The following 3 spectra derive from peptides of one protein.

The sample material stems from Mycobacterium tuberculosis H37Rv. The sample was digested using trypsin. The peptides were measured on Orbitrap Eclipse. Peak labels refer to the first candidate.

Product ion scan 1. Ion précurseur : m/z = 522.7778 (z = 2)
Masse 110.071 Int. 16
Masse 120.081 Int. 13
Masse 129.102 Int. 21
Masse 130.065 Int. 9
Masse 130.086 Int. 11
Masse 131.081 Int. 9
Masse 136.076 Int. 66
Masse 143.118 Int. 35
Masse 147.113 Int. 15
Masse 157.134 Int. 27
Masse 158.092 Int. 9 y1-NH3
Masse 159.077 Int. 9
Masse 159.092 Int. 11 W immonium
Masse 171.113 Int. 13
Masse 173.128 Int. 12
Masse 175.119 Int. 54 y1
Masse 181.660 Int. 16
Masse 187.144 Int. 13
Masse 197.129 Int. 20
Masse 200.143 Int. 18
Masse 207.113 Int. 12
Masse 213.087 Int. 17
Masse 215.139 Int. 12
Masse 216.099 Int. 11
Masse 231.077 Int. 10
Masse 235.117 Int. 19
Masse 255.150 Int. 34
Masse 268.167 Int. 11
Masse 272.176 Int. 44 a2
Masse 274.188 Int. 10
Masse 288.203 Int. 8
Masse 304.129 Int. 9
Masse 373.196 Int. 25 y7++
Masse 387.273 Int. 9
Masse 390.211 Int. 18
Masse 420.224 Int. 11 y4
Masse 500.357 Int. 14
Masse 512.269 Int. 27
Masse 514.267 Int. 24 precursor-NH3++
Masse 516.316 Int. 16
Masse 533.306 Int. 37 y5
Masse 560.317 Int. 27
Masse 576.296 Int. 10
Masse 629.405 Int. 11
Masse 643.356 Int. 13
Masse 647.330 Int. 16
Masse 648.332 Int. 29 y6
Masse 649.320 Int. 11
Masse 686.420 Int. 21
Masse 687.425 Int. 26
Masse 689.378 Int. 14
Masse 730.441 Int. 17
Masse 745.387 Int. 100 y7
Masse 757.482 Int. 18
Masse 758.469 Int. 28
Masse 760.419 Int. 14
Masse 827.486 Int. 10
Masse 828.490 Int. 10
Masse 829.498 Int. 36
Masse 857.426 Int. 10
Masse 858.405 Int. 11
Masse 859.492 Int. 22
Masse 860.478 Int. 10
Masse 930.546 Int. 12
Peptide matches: {"WLPDLTSGR": 0.99}

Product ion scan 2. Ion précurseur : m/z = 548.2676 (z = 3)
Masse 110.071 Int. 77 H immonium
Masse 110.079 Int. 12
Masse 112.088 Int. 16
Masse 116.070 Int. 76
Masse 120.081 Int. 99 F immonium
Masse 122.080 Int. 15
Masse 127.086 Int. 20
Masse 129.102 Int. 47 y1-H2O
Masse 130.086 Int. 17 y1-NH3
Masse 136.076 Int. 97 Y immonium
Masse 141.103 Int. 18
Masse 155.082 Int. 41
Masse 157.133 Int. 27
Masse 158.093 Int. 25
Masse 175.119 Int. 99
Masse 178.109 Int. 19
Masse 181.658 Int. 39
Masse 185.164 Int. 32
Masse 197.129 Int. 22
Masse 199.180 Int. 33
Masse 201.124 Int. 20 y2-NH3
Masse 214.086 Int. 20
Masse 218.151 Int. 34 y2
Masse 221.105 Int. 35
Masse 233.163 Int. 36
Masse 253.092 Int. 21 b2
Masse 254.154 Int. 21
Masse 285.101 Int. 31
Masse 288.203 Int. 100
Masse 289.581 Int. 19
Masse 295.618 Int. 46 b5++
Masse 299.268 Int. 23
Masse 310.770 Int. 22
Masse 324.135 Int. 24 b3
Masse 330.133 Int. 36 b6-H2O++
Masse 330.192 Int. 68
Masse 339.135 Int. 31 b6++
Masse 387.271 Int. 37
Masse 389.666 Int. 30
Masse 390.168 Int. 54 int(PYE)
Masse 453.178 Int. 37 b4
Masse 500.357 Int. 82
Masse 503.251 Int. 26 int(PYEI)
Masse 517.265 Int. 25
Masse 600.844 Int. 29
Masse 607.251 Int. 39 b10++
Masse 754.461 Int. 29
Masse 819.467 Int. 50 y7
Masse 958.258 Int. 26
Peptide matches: {"HDAEHSFPYEIVAK": 0.99}

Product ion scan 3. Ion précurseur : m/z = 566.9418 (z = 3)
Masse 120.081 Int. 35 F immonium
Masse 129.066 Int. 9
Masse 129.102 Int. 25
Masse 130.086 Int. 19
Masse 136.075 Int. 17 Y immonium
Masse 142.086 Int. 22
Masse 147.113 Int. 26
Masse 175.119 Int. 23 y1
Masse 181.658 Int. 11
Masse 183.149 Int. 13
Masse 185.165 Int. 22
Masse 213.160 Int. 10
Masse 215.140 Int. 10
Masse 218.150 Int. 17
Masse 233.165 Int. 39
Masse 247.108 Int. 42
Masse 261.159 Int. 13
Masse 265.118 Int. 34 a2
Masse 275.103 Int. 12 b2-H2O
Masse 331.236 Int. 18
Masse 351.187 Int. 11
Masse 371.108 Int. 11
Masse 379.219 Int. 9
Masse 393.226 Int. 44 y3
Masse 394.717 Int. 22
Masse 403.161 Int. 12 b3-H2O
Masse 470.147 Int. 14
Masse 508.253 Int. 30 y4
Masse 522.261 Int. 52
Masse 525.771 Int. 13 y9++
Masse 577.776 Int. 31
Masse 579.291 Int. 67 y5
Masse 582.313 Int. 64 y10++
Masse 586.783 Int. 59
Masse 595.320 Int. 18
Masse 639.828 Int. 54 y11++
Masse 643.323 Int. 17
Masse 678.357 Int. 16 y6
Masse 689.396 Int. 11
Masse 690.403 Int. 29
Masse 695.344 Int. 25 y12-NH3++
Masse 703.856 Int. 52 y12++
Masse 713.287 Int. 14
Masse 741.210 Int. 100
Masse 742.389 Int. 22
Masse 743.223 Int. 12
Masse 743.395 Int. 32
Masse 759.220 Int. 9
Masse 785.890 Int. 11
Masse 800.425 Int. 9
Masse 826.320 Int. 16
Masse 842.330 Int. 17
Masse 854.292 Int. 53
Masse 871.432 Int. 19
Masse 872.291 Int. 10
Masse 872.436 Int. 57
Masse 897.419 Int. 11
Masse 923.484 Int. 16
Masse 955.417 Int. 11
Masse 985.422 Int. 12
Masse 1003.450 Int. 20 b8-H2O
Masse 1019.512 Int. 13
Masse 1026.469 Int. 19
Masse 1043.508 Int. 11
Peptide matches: {"EYQDLRDTVADFAR": 0.99}

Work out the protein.
Possible acyl-CoA dehydrogenase FadE19 (MMGC) (fadE19, I6Y0W5).

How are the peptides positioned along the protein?
EYQDLRDTVADFAR (16-29), HDAEHSFPYEIVAK (39-52), WLPDLTSGR (118-126).

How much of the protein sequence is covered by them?
37 of 394 residues covered (9%).